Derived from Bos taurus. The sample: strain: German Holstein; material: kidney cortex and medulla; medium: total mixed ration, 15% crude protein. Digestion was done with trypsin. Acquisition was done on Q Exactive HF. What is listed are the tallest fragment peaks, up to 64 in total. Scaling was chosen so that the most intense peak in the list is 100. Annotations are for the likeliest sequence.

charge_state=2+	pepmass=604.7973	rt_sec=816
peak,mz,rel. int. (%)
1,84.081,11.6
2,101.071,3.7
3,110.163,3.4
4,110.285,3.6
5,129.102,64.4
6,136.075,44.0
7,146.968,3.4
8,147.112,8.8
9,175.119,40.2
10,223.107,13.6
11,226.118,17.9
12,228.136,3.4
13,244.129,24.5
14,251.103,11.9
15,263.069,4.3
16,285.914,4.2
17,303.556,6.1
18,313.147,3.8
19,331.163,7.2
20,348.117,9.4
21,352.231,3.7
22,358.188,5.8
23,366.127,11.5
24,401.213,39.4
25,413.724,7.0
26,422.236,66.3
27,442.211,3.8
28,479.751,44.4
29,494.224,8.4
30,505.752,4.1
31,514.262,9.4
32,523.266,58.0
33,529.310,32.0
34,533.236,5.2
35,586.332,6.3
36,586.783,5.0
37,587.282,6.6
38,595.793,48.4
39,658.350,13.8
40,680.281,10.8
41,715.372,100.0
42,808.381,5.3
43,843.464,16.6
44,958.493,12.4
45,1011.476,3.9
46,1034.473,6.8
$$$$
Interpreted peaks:
ion	m/z
y1 +R	175.119
y3 +PE	401.213
y4 +K	529.310
y5 +E	658.350
y6 +G	715.372
y6^2	358.188
y7 +K	843.464
y7^2	422.236
y8 +D	958.493
y8^2	479.751
y9^2 +S	523.266
b2 +YS	251.103
b3 +D	366.127
b4 +K	494.224
b6 +GE	680.281
b7 +K	808.381
b9 +PE	1034.473
y7-17^2	413.724
y9-18^2	514.262
b3-18	348.117
b5-18	533.236
a2	223.107
prec-18^2	595.793
internal DK	244.129
internal SDK-18	313.147
internal SDK	331.163
imm(K-17)	84.081
imm(Y)	136.075
Top candidate: YSDKGEKPER (0.99)
Backbone bonds with an ion: 8 of 9
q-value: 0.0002
Source protein: 4-hydroxyphenylpyruvate dioxygenase (HPD, Q5EA20)
Location: 4-13
Taxon: Bos taurus
Observed mass: 1207.580 Da
Peptide ends: one end was not made by the enzyme
Stretches of unproven order: P8-E9